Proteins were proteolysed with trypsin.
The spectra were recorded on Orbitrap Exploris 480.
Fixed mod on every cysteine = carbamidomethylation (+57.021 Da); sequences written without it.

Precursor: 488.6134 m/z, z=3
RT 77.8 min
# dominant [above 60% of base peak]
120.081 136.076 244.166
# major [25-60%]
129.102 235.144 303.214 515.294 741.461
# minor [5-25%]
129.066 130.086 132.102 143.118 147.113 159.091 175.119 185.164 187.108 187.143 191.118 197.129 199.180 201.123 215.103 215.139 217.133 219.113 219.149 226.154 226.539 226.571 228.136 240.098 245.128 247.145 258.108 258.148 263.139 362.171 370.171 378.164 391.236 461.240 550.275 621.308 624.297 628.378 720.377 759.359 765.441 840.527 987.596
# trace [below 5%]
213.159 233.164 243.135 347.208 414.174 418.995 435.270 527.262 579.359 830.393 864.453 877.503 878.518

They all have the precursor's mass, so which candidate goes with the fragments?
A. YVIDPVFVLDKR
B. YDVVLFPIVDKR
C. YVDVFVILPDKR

Answer: C (YVDVFVILPDKR).

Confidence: 99%
Peak assignments: immonium F (120.081); immonium Y (136.076); y1 (175.119); int(VI-CO) (185.164); int(VD-CO) (187.108); int(VI) (213.159); int(VD) (215.103); int(VF-CO) (219.149); a2 (235.144); b2-H2O (245.128); int(VF) (247.145); y4++ (258.148); b2 (263.139); y2 (303.214); int(DVF) (362.171); b3 (378.164); int(VDVF) (461.240); y4 (515.294); b5 (624.297); y5 (628.378); y6 (741.461); y7 (840.527); y8 (987.596)